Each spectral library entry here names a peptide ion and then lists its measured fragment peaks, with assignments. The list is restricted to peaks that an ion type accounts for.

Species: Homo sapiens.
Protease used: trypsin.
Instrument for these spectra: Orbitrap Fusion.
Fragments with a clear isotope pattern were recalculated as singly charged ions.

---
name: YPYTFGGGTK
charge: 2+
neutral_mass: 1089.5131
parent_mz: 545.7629
mz: [115.050, 120.081, 129.103, 130.086, 136.076, 147.113, 230.150, 233.129, 261.123, 362.206, 419.227, 566.294, 667.342, 812.394, 830.406, 909.443, 927.455]
intensity: [0.04, 0.04, 0.21, 0.04, 1.00, 0.07, 0.03, 0.43, 0.24, 0.03, 0.14, 0.20, 0.44, 0.07, 0.50, 0.09, 0.33]
ion: ["int(GG)", "imm(F)", "y1-H2O", "y1-NH3", "imm(Y)", "y1", "y2-H2O", "a2", "b2", "y4", "y5", "y6", "y7", "y8-H2O", "y8", "y9-H2O", "y9"]
Chance of being right: 0.99

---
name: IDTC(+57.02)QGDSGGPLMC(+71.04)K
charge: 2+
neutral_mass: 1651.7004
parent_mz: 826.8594
mz: [101.071, 130.087, 133.043, 147.113, 217.082, 229.119, 262.085, 289.097, 312.155, 321.159, 330.164, 452.197, 662.338, 776.374, 863.401, 978.434, 1035.466, 1146.492, 1163.507]
intensity: [0.12, 0.08, 0.19, 0.17, 0.15, 0.42, 0.16, 0.12, 0.07, 1.00, 0.10, 0.30, 0.08, 0.19, 0.25, 0.12, 0.44, 0.17, 0.14]
ion: ["imm(Q)", "y1-NH3", "imm(C(cam))", "y1", "int(DT)", "b2", "int(TC(+57.02))", "int(C(+57.02)Q)", "b3-H2O", "y2", "b3", "y3", "y5", "y7", "y8", "y9", "y10", "y11-NH3", "y11"]
Chance of being right: 0.90

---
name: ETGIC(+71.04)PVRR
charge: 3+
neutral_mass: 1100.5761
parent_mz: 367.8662
mz: [102.055, 112.087, 158.093, 175.119, 213.088, 407.739, 510.316, 527.342, 684.360, 701.388, 871.492]
intensity: [0.19, 0.12, 0.13, 0.77, 0.10, 0.15, 0.11, 0.39, 0.16, 0.90, 1.00]
ion: ["a1", "imm(R-NH3)", "y1-NH3", "y1", "b2-H2O", "y6^2", "y4-NH3", "y4", "y5-NH3", "y5", "y7"]
Chance of being right: 0.90

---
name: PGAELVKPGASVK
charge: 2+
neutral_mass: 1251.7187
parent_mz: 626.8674
mz: [127.087, 129.102, 130.087, 147.113, 155.081, 201.089, 226.119, 246.182, 258.110, 327.164, 355.162, 440.249, 468.246, 539.317, 540.318, 549.830, 558.325, 567.312, 686.421, 695.404, 785.490, 898.566, 1155.679, 1252.729]
intensity: [0.07, 0.44, 0.25, 0.36, 0.34, 0.05, 0.40, 0.09, 0.07, 0.08, 0.54, 0.18, 0.41, 0.07, 0.14, 0.05, 0.76, 0.20, 0.40, 0.07, 0.33, 0.29, 0.15, 1.00]
ion: ["a2", "y1-H2O", "y1-NH3", "y1", "b2", "int(AE)", "b3", "y2", "int(GAE)", "a4", "b4", "a5", "b5", "a6", "y6-H2O", "y11^2", "y6", "b6", "y7", "b7", "y8", "y9", "y12", "parent"]
Chance of being right: 0.99